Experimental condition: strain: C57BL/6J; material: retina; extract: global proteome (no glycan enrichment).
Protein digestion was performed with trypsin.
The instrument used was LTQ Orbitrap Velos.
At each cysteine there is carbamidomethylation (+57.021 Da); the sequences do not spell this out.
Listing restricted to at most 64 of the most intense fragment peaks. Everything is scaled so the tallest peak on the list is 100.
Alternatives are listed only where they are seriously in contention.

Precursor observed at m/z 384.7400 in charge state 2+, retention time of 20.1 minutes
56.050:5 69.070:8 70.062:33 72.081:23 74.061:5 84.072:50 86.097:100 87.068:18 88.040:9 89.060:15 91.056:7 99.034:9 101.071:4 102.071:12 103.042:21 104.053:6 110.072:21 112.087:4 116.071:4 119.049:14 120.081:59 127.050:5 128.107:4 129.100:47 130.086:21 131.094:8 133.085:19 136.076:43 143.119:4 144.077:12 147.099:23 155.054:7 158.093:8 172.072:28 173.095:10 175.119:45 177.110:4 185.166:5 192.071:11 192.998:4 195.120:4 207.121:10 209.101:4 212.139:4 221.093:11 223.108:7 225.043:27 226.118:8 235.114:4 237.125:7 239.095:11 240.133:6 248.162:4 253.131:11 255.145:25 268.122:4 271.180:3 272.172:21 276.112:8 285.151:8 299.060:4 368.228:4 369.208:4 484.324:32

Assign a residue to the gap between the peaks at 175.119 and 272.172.
The step is 97.053; proline (P) has residue mass 97.053 and matches it.

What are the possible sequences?
NGIVLPR - 90%

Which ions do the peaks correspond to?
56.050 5 ?
69.070 8 ?
70.062 33 ?
72.081 23 immonium V
74.061 5 ?
84.072 50 ?
86.097 100 immonium L/I
87.068 18 ?
88.040 9 ?
89.060 15 ?
91.056 7 ?
99.034 9 ?
101.071 4 ?
102.071 12 ?
103.042 21 ?
104.053 6 ?
110.072 21 ?
112.087 4 immonium R-NH3
116.071 4 ?
119.049 14 ?
120.081 59 ?
127.050 5 ?
128.107 4 ?
129.100 47 ?
130.086 21 ?
131.094 8 ?
133.085 19 ?
136.076 43 ?
143.119 4 ?
144.077 12 a_2
147.099 23 ?
155.054 7 ?
158.093 8 y_1-NH3
172.072 28 b_2
173.095 10 ?
175.119 45 y_1
177.110 4 ?
185.166 5 ?
192.071 11 ?
192.998 4 ?
195.120 4 ?
207.121 10 ?
209.101 4 ?
212.139 4 ?
221.093 11 ?
223.108 7 ?
225.043 27 ?
226.118 8 ?
235.114 4 ?
237.125 7 ?
239.095 11 ?
240.133 6 ?
248.162 4 ?
253.131 11 ?
255.145 25 y_2-NH3
268.122 4 ?
271.180 3 ?
272.172 21 y_2
276.112 8 ?
285.151 8 ?
299.060 4 ?
368.228 4 y_3-NH3
369.208 4 ?
484.324 32 y_4

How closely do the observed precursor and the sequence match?
The theoretical value, m/z 384.7400, yields a relative error of +0.1 ppm.